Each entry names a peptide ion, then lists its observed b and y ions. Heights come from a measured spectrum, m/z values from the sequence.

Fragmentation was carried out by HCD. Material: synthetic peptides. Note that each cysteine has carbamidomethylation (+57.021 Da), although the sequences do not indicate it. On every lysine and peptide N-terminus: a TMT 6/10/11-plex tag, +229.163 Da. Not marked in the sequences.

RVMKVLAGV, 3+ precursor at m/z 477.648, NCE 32
118.086	49	y1
175.108	80	y2
193.639	8	b1 2+
246.145	25	y3
386.271	16	b1
487.323	16	b4 2+
536.857	61	b5 2+
593.399	100	b6 2+
628.917	87	b7 2+
657.428	88	b8 2+

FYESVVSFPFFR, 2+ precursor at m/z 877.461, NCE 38
175.119	77	y1
322.187	13	y2
377.239	100	b1
469.256	4	y3
540.302	31	b2
566.309	36	y4
669.345	35	b3
713.377	11	y5
756.377	39	b4
800.409	15	y6
855.445	39	b5
899.477	14	y7
954.513	22	b6
998.546	8	y8
1041.545	18	b7
1085.578	20	y9
1188.614	3	b8
1214.620	11	y10
1377.684	16	y11
1579.803	3	b11

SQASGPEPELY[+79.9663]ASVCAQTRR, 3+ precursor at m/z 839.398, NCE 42
175.119	51	y1
316.185	6	y5 2+
317.202	24	b1
331.220	9	y2
396.201	17	y6 2+
445.261	39	b2
445.735	6	y7 2+
489.251	17	y8 2+
516.298	47	b3
524.769	18	y9 2+
603.330	52	b4
631.363	8	y5
660.351	100	b5
702.826	9	y11 2+
757.404	11	b6
791.394	8	y6
815.874	11	y13 2+
886.447	76	b7
1048.532	5	y9
1112.542	21	b9

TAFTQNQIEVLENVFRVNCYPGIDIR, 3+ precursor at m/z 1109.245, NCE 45
175.119	52	y1
288.203	100	y2
331.218	24	b1
402.255	26	b2
549.323	25	b3
650.371	13	b4
670.388	7	y6
778.430	12	b5
833.452	2	y7
861.941	1	y14 2+
892.473	11	b6
993.482	3	y8
1020.531	11	b7
1107.525	2	y9
1133.615	3	b8
1206.594	2	y10
1217.631	1	y20 2+
1262.658	4	b9

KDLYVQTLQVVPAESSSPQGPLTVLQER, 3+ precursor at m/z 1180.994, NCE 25
175.119	1	y1
304.162	1	y2
432.220	2	y3
545.304	3	y4
603.368	2	b6 2+
619.349	5	y11 2+
644.373	1	y5
653.892	3	b7 2+
662.865	1	y12 2+
710.434	8	b8 2+
745.420	2	y6
774.464	21	b9 2+
823.998	50	b10 2+
873.532	100	b11 2+
898.463	26	y17 2+
947.997	6	y18 2+
955.557	2	y8
957.577	3	b13 2+
1012.579	4	y9
1022.098	6	b14 2+
1061.561	1	y20 2+
1065.614	3	b15 2+
1077.671	1	b5
1109.130	3	b16 2+
1152.646	11	b17 2+
1205.729	1	b6
1237.690	13	y11
1265.202	4	b19 2+
1293.713	2	b20 2+
1306.777	1	b7
1324.722	3	y12
1398.781	1	b22 2+
1411.754	3	y13
1419.861	2	b8
1449.305	1	b23 2+
1498.786	4	y14
1547.920	1	b9
1627.829	1	y15
1646.988	2	b10
1746.057	5	b11
1795.918	16	y17
1894.987	2	y18

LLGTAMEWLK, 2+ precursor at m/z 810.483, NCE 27
343.254	98	b1
376.276	97	y1
456.338	100	b2
489.360	30	y2
513.360	20	b3
614.407	38	b4
675.439	41	y3
685.445	45	b5
816.485	18	b6
935.522	30	y5
945.528	49	b7
1006.559	18	y6
1131.607	24	b8
1164.628	44	y8
1244.691	18	b9
1277.713	41	y9

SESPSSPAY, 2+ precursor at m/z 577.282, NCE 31
182.081	18	y1
253.118	7	y2
317.202	3	b1
350.171	50	y3
437.203	3	y4
446.245	10	b2
533.277	40	b3
717.362	33	b5
804.394	100	b6
972.484	23	b8

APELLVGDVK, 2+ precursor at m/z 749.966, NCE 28
301.207	100	b1
376.276	20	y1
475.344	80	y2
527.303	10	b3
599.866	20	y9 2+
640.387	10	b4
647.393	30	y4
746.461	10	y5
753.471	10	b5
1024.588	20	b8
1198.724	30	y9

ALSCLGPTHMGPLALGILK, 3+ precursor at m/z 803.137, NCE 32
376.276	50	y1
489.360	40	y2
583.813	100	b9 2+
602.444	20	y3
649.333	50	b10 2+
659.465	90	y4
661.354	10	b4
677.844	80	b11 2+
689.926	20	y11 2+
772.549	60	y5
774.438	20	b5
782.912	50	b13 2+
818.431	80	b14 2+
831.460	20	b6
843.586	30	y6
874.973	30	b15 2+
903.484	20	b16 2+
960.026	20	b17 2+
1029.560	30	b8
1053.723	40	y8
1110.745	60	y9
1241.785	20	y10

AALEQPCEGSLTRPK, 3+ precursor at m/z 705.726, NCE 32
237.168	2	y2 2+
301.207	39	b1
315.218	4	y3 2+
365.742	3	y4 2+
372.244	38	b2
376.276	10	y1
465.800	4	y6 2+
473.328	63	y2
485.328	38	b3
494.311	61	y7 2+
558.832	5	y8 2+
614.371	64	b4
629.430	2	y3
638.848	3	y9 2+
687.374	74	y10 2+
730.477	7	y4
742.430	100	b5
751.403	20	y11 2+
815.925	19	y12 2+
821.925	14	b13 2+
843.561	3	y5
870.451	1	b14 2+
872.467	16	y13 2+
907.985	22	y14 2+
930.593	3	y6
987.615	13	y7
999.513	5	b7
1116.657	6	y8
1128.556	11	b8
1185.577	2	b9
1272.609	2	b10
1373.741	23	y10
1385.693	2	b11
1486.741	1	b12
1501.799	3	y11
1630.842	2	y12

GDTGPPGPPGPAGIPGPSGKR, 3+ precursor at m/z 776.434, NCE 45
175.119	8	y1
287.192	5	b1
387.245	2	y5 2+
402.219	30	b2
415.756	1	y6 2+
464.282	14	y7 2+
503.266	21	b3
532.377	1	y2
560.288	100	b4
589.398	2	y3
633.380	2	y11 2+
657.341	28	b5
661.891	2	y12 2+
676.430	1	y4
710.417	5	y13 2+
754.393	8	b6
758.943	3	y14 2+
773.483	5	y5
811.415	58	b7
830.505	5	y6
884.507	1	y17 2+
908.468	3	b8
927.557	42	y7
1040.641	2	y8
1062.542	6	b10
1097.663	5	y9
1168.700	3	y10
1265.753	5	y11
1287.653	1	b13
1322.774	5	y12
1419.827	9	y13
1516.880	2	y14
1573.901	1	y15
1670.954	2	y16